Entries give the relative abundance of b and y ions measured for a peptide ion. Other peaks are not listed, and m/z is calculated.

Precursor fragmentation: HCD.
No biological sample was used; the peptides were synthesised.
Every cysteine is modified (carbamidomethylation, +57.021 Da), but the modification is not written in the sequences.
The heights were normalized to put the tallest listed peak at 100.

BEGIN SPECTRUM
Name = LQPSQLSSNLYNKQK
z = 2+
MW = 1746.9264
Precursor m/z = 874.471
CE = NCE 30
#1 147.113  2.0% <y1>
#2 242.150  24.0% <b2>
#3 275.171  4.0% <y2>
#4 403.266  3.0% <y3>
#5 426.235  6.0% <b4>
#6 517.309  4.0% <y4>
#7 661.857  3.0% <y11++>
#8 667.377  2.0% <b6>
#9 680.373  5.0% <y5>
#10 705.373  4.0% <y12++>
#11 753.899  100.0% <y13++>
#12 754.409  82.0% <b7>
#13 793.457  3.0% <y6>
#14 907.500  2.0% <y7>
#15 994.532  6.0% <y8>
#16 1081.564  15.0% <y9>
#17 1194.648  9.0% <y10>
#18 1322.706  2.0% <y11>
#19 1409.738  2.0% <y12>
#20 1506.791  20.0% <y13>
END SPECTRUM

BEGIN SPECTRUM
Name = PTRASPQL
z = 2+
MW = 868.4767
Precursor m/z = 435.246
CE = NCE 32
#1 132.102  17.0% <y1>
#2 199.108  2.0% <b2>
#3 257.143  28.0% <b5++>
#4 260.160  1.0% <y2>
#5 305.669  42.0% <b6++>
#6 355.209  6.0% <b3>
#7 357.213  6.0% <y3>
#8 369.698  18.0% <b7++>
#9 426.246  7.0% <b4>
#10 513.278  100.0% <b5>
#11 610.331  4.0% <b6>
#12 671.383  3.0% <y6>
#13 738.389  34.0% <b7>
#14 772.431  9.0% <y7>
END SPECTRUM

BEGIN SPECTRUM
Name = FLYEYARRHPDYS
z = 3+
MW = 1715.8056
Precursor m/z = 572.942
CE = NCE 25
#1 261.160  14.0% <b2>
#2 269.113  1.0% <y2>
#3 582.781  3.0% <y9++>
#4 618.817  2.0% <b9++>
#5 647.302  9.0% <y10++>
#6 724.857  4.0% <b11++>
#7 728.834  100.0% <y11++>
#8 785.376  17.0% <y12++>
#9 806.389  1.0% <b12++>
#10 943.467  1.0% <b7>
END SPECTRUM

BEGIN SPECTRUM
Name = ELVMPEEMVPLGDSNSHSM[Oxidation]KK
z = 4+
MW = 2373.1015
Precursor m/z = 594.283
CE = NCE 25
#1 243.134  2.0% <b2>
#2 342.202  2.0% <b3>
#3 439.547  38.0% <y12+++>
#4 472.570  2.0% <y13+++>
#5 473.243  1.0% <b4>
#6 553.748  7.0% <y10++>
#7 610.290  5.0% <y11++>
#8 634.629  17.0% <y17+++>
#9 658.817  100.0% <y12++>
#10 678.309  4.0% <y18+++>
#11 699.338  2.0% <b6>
#12 708.351  4.0% <y13++>
#13 773.871  3.0% <y14++>
#14 828.381  12.0% <b7>
#15 838.393  2.0% <y15++>
#16 951.440  1.0% <y17++>
#17 959.421  13.0% <b8>
#18 1058.490  2.0% <b9>
#19 1106.490  1.0% <y10>
END SPECTRUM

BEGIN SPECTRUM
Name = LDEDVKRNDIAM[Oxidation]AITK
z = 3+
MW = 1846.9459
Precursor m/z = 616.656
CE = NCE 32
#1 147.113  32.0% <y1>
#2 229.118  62.0% <b2>
#3 248.160  54.0% <y2>
#4 358.161  9.0% <b3>
#5 361.245  9.0% <y3>
#6 382.223  1.0% <y7++>
#7 428.730  1.0% <b7++>
#8 432.282  8.0% <y4>
#9 473.188  14.0% <b4>
#10 485.751  4.0% <b8++>
#11 543.265  35.0% <b9++>
#12 572.256  3.0% <b5>
#13 574.808  17.0% <y10++>
#14 599.807  10.0% <b10++>
#15 635.325  8.0% <b11++>
#16 638.856  26.0% <y11++>
#17 650.354  21.0% <y6>
#18 688.390  32.0% <y12++>
#19 708.843  8.0% <b12++>
#20 744.362  28.0% <b13++>
#21 745.903  35.0% <y13++>
#22 763.438  14.0% <y7>
#23 800.904  11.0% <b14++>
#24 810.425  73.0% <y14++>
#25 851.427  2.0% <b15++>
#26 867.938  100.0% <y15++>
#27 878.465  3.0% <y8>
#28 970.495  4.0% <b8>
#29 992.508  2.0% <y9>
#30 1085.522  6.0% <b9>
#31 1269.643  2.0% <b11>
#32 1487.716  2.0% <b13>
END SPECTRUM

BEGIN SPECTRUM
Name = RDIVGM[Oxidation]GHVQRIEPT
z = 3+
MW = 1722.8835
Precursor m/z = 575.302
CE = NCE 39
#1 120.066  5.0% <y1>
#2 217.118  100.0% <y2>
#3 242.648  1.0% <b4++>
#4 271.158  1.0% <b5++>
#5 272.135  13.0% <b2>
#6 385.219  12.0% <b3>
#7 441.716  8.0% <b8++>
#8 459.245  4.0% <y4>
#9 484.288  9.0% <b4>
#10 490.270  5.0% <y8++>
#11 491.250  2.0% <b9++>
#12 541.309  23.0% <b5>
#13 555.280  2.0% <b10++>
#14 615.346  4.0% <y5>
#15 633.330  5.0% <b11++>
#16 688.345  4.0% <b6>
#17 743.405  21.0% <y6>
#18 745.366  8.0% <b7>
#19 754.394  4.0% <b13++>
#20 842.473  23.0% <y7>
#21 882.425  2.0% <b8>
#22 979.532  2.0% <y8>
#23 1036.553  3.0% <y9>
END SPECTRUM

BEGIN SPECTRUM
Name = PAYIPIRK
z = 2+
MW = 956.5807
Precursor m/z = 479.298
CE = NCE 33
#1 147.113  15.0% <y1>
#2 169.097  64.0% <b2>
#3 257.179  1.0% <y4++>
#4 303.214  2.0% <y2>
#5 332.160  55.0% <b3>
#6 416.298  2.0% <y3>
#7 430.771  1.0% <y7++>
#8 445.245  4.0% <b4>
#9 513.351  100.0% <y4>
#10 626.435  30.0% <y5>
#11 789.498  64.0% <y6>
#12 811.482  2.0% <b7>
#13 860.535  52.0% <y7>
END SPECTRUM

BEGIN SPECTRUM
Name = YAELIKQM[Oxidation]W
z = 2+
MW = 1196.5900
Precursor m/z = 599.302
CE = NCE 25
#1 205.097  64.0% <y1>
#2 235.108  100.0% <b2>
#3 352.133  10.0% <y2>
#4 364.150  81.0% <b3>
#5 423.740  4.0% <b7++>
#6 477.234  44.0% <b4>
#7 480.191  14.0% <y3>
#8 497.257  10.0% <b8++>
#9 590.318  28.0% <b5>
#10 608.286  92.0% <y4>
#11 721.370  88.0% <y5>
#12 834.454  64.0% <y6>
#13 846.472  12.0% <b7>
#14 963.497  96.0% <y7>
#15 993.507  36.0% <b8>
#16 1034.534  30.0% <y8>
END SPECTRUM

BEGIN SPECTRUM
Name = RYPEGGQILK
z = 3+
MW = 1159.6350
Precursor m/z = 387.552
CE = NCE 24
#1 147.113  16.0% <y1>
#2 209.116  3.0% <b3++>
#3 260.197  11.0% <y2>
#4 273.637  5.0% <b4++>
#5 302.148  1.0% <b5++>
#6 320.172  100.0% <b2>
#7 330.659  1.0% <b6++>
#8 373.281  12.0% <y3>
#9 421.243  1.0% <y8++>
#10 501.340  4.0% <y4>
#11 546.267  13.0% <b4>
#12 558.361  8.0% <y5>
#13 615.382  42.0% <y6>
#14 660.310  3.0% <b6>
#15 744.425  4.0% <y7>
#16 788.369  5.0% <b7>
#17 901.453  2.0% <b8>
END SPECTRUM

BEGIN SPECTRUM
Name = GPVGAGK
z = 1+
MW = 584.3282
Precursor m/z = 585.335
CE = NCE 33
#1 147.113  8.0% <y1>
#2 155.081  23.0% <b2>
#3 204.134  28.0% <y2>
#4 254.150  12.0% <b3>
#5 275.171  28.0% <y3>
#6 311.171  12.0% <b4>
#7 332.193  100.0% <y4>
#8 382.208  30.0% <b5>
#9 431.261  7.0% <y5>
#10 439.230  11.0% <b6>
#11 528.314  11.0% <y6>
END SPECTRUM

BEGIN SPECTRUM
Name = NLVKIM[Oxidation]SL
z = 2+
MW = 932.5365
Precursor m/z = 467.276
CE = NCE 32
#1 132.102  30.0% <y1>
#2 219.134  35.0% <y2>
#3 228.134  39.0% <b2>
#4 327.203  15.0% <b3>
#5 358.212  3.0% <b6++>
#6 366.169  28.0% <y3>
#7 401.728  2.0% <b7++>
#8 479.253  19.0% <y4>
#9 568.382  6.0% <b5>
#10 607.348  56.0% <y5>
#11 706.417  100.0% <y6>
#12 715.417  3.0% <b6>
#13 819.501  7.0% <y7>
END SPECTRUM

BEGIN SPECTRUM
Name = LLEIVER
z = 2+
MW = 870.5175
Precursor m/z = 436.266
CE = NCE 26
#1 175.119  6.0% <y1>
#2 227.175  25.0% <b2>
#3 304.162  4.0% <y2>
#4 356.218  6.0% <b3>
#5 379.724  2.0% <y6++>
#6 403.230  13.0% <y3>
#7 516.314  26.0% <y4>
#8 645.357  100.0% <y5>
#9 758.441  19.0% <y6>
END SPECTRUM

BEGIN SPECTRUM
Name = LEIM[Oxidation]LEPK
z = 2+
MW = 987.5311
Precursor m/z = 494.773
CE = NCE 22
#1 147.113  2.0% <y1>
#2 243.134  78.0% <b2>
#3 244.166  33.0% <y2>
#4 356.218  6.0% <b3>
#5 373.208  7.0% <y3>
#6 373.709  35.0% <y6++>
#7 438.231  3.0% <y7++>
#8 486.292  10.0% <y4>
#9 503.253  10.0% <b4>
#10 616.337  4.0% <b5>
#11 633.328  25.0% <y5>
#12 745.380  11.0% <b6>
#13 746.412  100.0% <y6>
#14 875.454  23.0% <y7>
END SPECTRUM